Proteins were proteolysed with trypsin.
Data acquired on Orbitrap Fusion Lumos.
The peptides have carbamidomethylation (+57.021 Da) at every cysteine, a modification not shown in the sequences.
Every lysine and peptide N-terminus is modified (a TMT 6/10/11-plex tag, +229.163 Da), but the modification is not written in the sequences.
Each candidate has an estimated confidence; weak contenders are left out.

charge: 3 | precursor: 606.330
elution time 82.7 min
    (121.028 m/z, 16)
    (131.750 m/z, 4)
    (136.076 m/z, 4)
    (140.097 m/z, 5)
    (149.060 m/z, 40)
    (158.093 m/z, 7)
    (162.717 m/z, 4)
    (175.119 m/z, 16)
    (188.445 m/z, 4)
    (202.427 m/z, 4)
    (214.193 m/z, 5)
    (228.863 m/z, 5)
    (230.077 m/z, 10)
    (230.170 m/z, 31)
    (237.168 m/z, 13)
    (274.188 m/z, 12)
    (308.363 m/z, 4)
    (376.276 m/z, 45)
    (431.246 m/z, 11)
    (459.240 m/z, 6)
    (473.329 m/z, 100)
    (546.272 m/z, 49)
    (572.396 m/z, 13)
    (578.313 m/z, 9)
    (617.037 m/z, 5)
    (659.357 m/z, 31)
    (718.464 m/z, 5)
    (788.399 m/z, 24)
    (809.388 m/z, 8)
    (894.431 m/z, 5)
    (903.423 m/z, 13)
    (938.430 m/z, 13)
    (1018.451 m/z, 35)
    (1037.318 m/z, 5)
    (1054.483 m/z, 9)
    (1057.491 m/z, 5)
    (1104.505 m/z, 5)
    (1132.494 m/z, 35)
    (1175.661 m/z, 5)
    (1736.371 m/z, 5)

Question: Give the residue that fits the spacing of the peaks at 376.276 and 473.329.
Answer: Spacing 97.053 -> proline (P), residue mass 97.053.

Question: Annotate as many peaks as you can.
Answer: [(376.276, "y1"), (473.329, "y2"), (237.168, "y2^2"), (572.396, "y3"), (431.246, "b2"), (546.272, "b3"), (659.357, "b4"), (788.399, "b5"), (903.423, "b6"), (1018.451, "b7"), (1132.494, "b8"), (1104.505, "a8"), (230.077, "int. DN"), (230.170, "intact tag")]

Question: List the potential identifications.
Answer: NSDIEDDNIVPK
Reliability: 99%

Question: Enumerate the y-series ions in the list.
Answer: y1, y2 and y3.

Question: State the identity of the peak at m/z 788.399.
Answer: Ion b5 is the peak at m/z 788.399: the first 5 residues (NSDIE), charge 1+.

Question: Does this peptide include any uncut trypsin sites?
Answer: The peptide contains none.